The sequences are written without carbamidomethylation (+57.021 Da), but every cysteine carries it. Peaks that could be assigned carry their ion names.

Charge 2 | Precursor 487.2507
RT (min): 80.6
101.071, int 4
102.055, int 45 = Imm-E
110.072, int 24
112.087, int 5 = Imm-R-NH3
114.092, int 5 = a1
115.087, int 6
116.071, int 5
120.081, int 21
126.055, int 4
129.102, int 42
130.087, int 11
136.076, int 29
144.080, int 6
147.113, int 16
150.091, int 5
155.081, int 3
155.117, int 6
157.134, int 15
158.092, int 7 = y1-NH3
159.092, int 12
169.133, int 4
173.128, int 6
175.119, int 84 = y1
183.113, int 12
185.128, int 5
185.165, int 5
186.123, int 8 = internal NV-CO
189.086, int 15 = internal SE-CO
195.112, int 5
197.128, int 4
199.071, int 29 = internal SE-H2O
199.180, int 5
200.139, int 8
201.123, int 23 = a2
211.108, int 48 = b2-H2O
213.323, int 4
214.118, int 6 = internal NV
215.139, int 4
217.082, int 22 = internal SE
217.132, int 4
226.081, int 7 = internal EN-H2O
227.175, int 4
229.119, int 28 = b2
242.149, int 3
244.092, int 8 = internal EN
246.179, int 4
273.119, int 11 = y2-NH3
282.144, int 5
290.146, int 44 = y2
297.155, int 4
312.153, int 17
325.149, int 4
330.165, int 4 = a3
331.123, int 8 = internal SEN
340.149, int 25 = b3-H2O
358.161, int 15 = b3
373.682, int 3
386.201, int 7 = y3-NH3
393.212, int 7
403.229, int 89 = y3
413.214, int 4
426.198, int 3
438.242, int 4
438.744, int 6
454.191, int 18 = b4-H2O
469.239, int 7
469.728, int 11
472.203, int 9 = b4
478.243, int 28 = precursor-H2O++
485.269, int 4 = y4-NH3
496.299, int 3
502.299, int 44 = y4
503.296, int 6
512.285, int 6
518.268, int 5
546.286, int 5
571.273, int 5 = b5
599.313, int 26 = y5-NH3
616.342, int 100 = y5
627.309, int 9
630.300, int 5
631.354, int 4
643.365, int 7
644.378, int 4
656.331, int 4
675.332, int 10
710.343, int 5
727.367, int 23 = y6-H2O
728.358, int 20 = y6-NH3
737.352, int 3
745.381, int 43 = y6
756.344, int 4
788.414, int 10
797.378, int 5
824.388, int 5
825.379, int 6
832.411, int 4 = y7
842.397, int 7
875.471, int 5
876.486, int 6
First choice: [Formyl]-LSENVIDR [85%]
Molecular formula: C40H68N12O16; Calculated mass: 972.4876 Da; Precursor error: -0.8 ppm; Matched intensity: 64%; Bonds covered: 7 of 7; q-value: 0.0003; Species: Mus musculus

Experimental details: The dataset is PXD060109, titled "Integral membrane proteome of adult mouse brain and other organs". The biological material was derived from Mus musculus. The peptides result from digestion with trypsin.